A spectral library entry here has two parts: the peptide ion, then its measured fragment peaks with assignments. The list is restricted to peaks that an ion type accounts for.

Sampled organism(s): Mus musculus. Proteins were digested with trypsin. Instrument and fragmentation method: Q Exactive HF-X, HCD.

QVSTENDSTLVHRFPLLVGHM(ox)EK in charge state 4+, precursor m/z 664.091
[
183.149[65] [int PL-CO]
189.087[23] [int ST]
200.139[100] [a2]
210.123[20] [b2-H2O]
211.144[30] [int PL]
228.134[26] [b2]
298.140[17] [b3-NH3]
423.188[24] [y3]
553.271[26] [y5-CH4SO]
560.249[20] [y4]
617.269[76] [y5]
652.338[30] [y6-CH4SO]
659.585[26] [parent-H2O 4+]
659.832[55] [parent-NH3 4+]
660.089[35] [parent-NH3 4+ isotope]
671.871[29] [y11 2+]
703.702[31] [y18 3+]
708.399[36] [y12-CH4SO 2+]
716.338[59] [y6]
740.395[95] [y12 2+]
746.720[23] [y19 3+]
757.935[39] [y13-CH4SO 2+]
780.405[38] [y20 3+]
789.927[82] [y13 2+]
798.896[26] [b14-H2O 2+]
799.397[32] [b14-NH3 2+]
809.412[34] [y21 3+]
814.476[25] [y14-CH4SO 2+]
829.418[43] [y7]
846.478[40] [y14 2+]
864.998[25] [y15-CH4SO 2+]
896.992[30] [y15 2+]
904.450[22] [b16-NH3 2+]
908.512[25] [y16-CH4SO 2+]
940.521[32] [y16 2+]
944.390[19] [b9-H2O]
960.994[19] [b17-NH3 2+]
998.021[18] [y17 2+]
1039.570[21] [y9]
1055.051[29] [y18 2+]
1119.561[20] [y19 2+]
]
How sure: 99%

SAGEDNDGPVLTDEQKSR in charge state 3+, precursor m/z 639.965
[
141.066[10] [b2-H2O]
155.081[7] [int GP]
159.076[73] [b2]
169.133[13] [int PV-CO]
175.119[9] [y1]
187.071[33] [int GE]
197.128[6] [int PV]
216.097[25] [b3]
230.076[9] [int DN]
245.076[5] [int ED]
254.150[9] [int GPV]
258.107[7] [int EQ]
262.151[18] [y2]
270.107[6] [int DGP]
302.099[11] [int GED]
315.170[4] [y5-H2O 2+]
317.145[6] [a4]
345.102[6] [int DND]
345.140[6] [b4]
381.686[4] [y6 2+]
390.245[9] [y3]
432.214[17] [y7 2+]
488.754[22] [y8 2+]
518.303[14] [y4]
538.287[7] [y9 2+]
577.806[6] [y10-H2O 2+]
586.817[41] [y10 2+]
606.318[6] [y11-H2O 2+]
606.820[6] [y11-NH3 2+]
615.328[79] [y11 2+]
647.345[25] [y5]
663.827[5] [y12-H2O 2+]
672.841[28] [y12 2+]
721.348[6] [y13-NH3 2+]
729.862[26] [y13 2+]
762.371[34] [y6]
778.860[13] [y14-NH3 2+]
787.375[51] [y14 2+]
843.386[7] [y15-NH3 2+]
845.408[5] [y7-H2O]
851.895[7] [y15 2+]
863.419[100] [y7]
871.394[7] [y16-H2O 2+]
871.897[15] [y16-NH3 2+]
880.406[60] [y16 2+]
958.490[6] [y8-H2O]
976.502[78] [y8]
1075.578[14] [y9]
1172.621[25] [y10]
1229.650[23] [y11]
]
How sure: 99%

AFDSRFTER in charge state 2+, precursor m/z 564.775
[
84.045[6] [immonium E-H2O]
102.055[4] [immonium E]
112.087[5] [immonium R-NH3]
120.081[19] [immonium F]
129.113[3] [immonium R]
158.092[4] [y1-NH3]
175.119[41] [y1]
191.118[30] [a2]
219.112[7] [b2]
263.103[3] [int FD]
304.161[2] [y2]
334.141[3] [b3]
389.699[2] [y6-NH3 2+]
398.209[100] [y6 2+]
405.211[4] [y3]
455.722[5] [y7 2+]
520.740[4] [y8-NH3 2+]
552.277[8] [y4]
555.773[5] [parent-H2O 2+]
556.260[10] [parent-NH3 2+]
577.271[3] [b5]
778.387[6] [y6-NH3]
825.389[2] [b7]
893.413[13] [y7-NH3]
926.441[3] [a8]
954.431[5] [b8]
]
How sure: 99%

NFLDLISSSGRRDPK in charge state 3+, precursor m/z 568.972
[
120.081[52] [immonium F]
129.102[80] [y1-H2O]
130.086[25] [y1-NH3]
147.113[38] [y1]
234.123[65] [a2]
244.165[22] [y2]
262.118[18] [b2]
375.202[10] [b3]
495.257[11] [y9 2+]
551.800[11] [y10 2+]
608.343[30] [y11 2+]
665.856[71] [y12 2+]
713.397[11] [y13-H2O 2+]
713.891[13] [y13-NH3 2+]
722.398[100] [y13 2+]
731.376[10] [b13 2+]
795.929[10] [y14 2+]
]
How sure: 99%